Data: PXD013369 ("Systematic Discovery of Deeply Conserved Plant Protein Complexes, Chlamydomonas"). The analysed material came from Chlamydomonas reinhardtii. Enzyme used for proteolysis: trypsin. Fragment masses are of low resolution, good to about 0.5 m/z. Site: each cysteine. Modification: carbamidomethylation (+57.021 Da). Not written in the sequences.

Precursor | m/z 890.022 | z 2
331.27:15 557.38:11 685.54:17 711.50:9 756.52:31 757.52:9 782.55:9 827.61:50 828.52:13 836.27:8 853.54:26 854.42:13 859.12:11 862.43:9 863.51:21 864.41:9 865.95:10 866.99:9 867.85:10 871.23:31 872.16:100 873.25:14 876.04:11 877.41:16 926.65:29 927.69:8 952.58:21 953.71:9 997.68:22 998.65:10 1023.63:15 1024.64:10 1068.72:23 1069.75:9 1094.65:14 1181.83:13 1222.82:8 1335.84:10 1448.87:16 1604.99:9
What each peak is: y3 +GVR (331.27); y5 +LL (557.38); y6 +Q (685.54); y7 +A (756.52); y8 +A (827.61); y9 +V (926.65); y10 +A (997.68); y11 +A (1068.72); y12 +L (1181.83); b7 (711.50); b8 +A (782.55); b9 +A (853.54); b10 +V (952.58); b11 +A (1023.63); b12 +A (1094.65); b13 +Q (1222.82); b14 +L (1335.84); b15 +L (1448.87); b17 +GV (1604.99); y7 M+1 (757.52); y8 M+1 (828.52); b9 M+1 (854.42); y9 M+1 (927.69); b10 M+1 (953.71); y10 M+1 (998.65); b11 M+1 (1024.64); y11 M+1 (1069.75)
Ranked matches: {"VALGQELAAVAAQLLGVR": "99%"}
Matched intensity: 62%; Cleavages seen: 11 of 17; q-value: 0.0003; From protein: Phytanoyl-CoA dioxygenase (CHLRE_07g320900v5, A0A2K3DJ17); Precursor neutral mass: 1778.029 Da